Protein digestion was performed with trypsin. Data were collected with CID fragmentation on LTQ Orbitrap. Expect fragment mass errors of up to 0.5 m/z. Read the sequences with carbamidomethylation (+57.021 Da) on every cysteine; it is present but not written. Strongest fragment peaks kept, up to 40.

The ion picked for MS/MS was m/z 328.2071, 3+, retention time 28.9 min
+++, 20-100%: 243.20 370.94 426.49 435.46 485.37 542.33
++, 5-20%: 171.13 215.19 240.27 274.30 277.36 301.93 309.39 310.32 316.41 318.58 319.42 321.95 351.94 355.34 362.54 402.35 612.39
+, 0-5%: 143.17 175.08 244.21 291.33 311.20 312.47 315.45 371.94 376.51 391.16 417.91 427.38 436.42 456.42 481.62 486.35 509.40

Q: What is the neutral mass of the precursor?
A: Result 981.599 Da; calc: (m/z − 1.00728) × 3.

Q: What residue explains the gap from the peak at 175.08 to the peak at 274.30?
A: Gap: 99.22 | Match: valine (V) | Residue mass: 99.07

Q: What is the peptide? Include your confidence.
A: LEKPLQVR - high

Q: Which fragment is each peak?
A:
  175.08 y1
  274.30 y2
  402.35 y3
  612.39 y5
  370.94 y6++
  435.46 y7++
  243.20 b2
  291.33 b5++
  355.34 b6++
  426.49 y7-H2O++
  215.19 a2